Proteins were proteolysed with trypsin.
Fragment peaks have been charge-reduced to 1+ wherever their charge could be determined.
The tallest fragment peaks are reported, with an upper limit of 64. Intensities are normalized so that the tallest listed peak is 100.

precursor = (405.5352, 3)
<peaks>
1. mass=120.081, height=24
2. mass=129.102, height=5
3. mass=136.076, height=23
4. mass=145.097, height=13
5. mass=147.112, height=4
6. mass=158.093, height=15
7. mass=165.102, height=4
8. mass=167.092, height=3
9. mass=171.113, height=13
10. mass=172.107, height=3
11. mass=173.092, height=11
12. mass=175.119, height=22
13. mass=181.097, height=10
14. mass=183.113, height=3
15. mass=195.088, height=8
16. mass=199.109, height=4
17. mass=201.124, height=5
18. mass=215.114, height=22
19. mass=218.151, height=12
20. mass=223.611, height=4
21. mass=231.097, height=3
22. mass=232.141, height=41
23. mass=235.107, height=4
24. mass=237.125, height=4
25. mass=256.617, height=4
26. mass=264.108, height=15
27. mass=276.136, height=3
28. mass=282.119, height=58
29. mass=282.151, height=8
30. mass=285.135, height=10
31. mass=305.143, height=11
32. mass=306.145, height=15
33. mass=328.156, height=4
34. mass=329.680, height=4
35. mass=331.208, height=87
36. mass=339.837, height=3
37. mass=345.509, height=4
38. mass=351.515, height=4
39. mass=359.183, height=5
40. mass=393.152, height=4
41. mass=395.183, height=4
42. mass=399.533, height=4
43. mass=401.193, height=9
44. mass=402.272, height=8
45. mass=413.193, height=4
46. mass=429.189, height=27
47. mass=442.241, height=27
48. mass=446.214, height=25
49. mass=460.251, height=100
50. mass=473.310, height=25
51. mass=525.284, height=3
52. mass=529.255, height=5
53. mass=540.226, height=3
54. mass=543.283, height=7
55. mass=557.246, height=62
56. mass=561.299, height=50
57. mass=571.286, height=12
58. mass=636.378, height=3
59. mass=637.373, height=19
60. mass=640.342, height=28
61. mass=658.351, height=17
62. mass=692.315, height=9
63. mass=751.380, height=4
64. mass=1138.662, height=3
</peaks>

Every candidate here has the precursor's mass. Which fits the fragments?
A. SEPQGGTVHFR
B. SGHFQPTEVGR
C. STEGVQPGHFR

B - SGHFQPTEVGR. Matching the b and y ions to the spectrum gives 1 for A, 10 for B and 1 for C.

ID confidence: 99%
Peak assignments: 120.081 Imm-F | 158.093 y1-NH3 | 167.092 int(GH-CO) | 171.113 int(PT-CO) | 175.119 y1 | 181.097 int(PT-H2O) | 195.088 int(GH) | 199.109 int(PT) | 215.114 y2-NH3 | 231.097 int(TE) | 232.141 y2 | 264.108 b3-H2O | 276.136 int(FQ) | 282.119 b3 | 285.135 int(HF) | 329.680 y6 2+ | 331.208 y3 | 399.533 precursor-H2O 3+ | 401.193 a4 | 413.193 int(HFQ) | 429.189 b4 | 442.241 y4-H2O | 460.251 y4 | 529.255 a5 | 543.283 y5-H2O | 557.246 b5 | 561.299 y5 | 640.342 y6-H2O | 658.351 y6